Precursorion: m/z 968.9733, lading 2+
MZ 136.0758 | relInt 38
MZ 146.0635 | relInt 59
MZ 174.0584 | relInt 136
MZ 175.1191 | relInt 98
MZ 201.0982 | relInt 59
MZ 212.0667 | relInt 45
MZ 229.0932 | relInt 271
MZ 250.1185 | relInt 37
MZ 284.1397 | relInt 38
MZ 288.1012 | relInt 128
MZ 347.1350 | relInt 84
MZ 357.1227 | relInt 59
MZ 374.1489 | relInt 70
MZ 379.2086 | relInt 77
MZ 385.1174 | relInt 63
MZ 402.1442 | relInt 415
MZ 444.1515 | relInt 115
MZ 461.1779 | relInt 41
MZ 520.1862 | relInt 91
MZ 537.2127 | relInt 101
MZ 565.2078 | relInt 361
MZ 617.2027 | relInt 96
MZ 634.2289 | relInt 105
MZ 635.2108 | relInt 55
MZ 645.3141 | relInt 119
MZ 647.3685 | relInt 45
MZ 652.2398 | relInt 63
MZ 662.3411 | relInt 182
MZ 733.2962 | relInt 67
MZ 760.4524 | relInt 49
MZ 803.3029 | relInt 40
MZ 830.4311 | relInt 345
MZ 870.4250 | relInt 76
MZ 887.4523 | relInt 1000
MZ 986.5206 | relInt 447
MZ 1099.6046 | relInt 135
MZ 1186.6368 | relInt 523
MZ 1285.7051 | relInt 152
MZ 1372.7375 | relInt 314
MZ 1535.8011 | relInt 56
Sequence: (ac)-MNNYSVSLVGPAPWGFR
How sure: 0.99
Formula: C89H129N23O24S
Calculated mass: 1935.9302 Da
Precursor mass error: +1.0 ppm
Bonds covered: 13 of 16
Source protein: PDZ and LIM domain protein 5 isoform X1 (PDLIM5, A0A9F5IT30)
Protein positions: 1-17
Species: Python bivittatus
Stretches of unproven order: P11-A12, P13-W14, G15-F16
Fragment assignments: y1 (175.1191); y3 (379.2086); y5 (662.3411); y7 (830.4311); y8 (887.4523); y9 (986.5206); y10 (1099.6046); y11 (1186.6368); y12 (1285.7051); y13 (1372.7375); y14 (1535.8011); b1 (174.0584); b2 (288.1012); b3 (402.1442); b4 (565.2078); b5 (652.2398); y5-NH3 (645.3141); y8-NH3 (870.4250); b3-NH3 (385.1174); b5-H2O (634.2289); b5-NH3 (635.2108); b6-H2O (733.2962); a1 (146.0635); a3 (374.1489); a4 (537.2127); internal-NN-CO (201.0982); internal-NN (229.0932); internal-PW (284.1397); immonium Y (136.0758)

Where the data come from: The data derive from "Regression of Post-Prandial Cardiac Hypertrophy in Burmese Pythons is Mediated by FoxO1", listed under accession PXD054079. In terms of species, the sample is from Python bivittatus. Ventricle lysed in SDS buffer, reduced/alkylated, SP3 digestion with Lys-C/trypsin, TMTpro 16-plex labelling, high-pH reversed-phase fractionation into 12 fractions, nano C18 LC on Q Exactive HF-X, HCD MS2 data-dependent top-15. Recorded for this sample: material: heart ventricle tissue; mixed: pooled feeding timepoints (TMT multiplex). Peptides were produced with trypsin as the protease. The instrument was Q Exactive HF-X. Processing: isotope clusters collapsed and converted to charge 1; other peaks left as measured.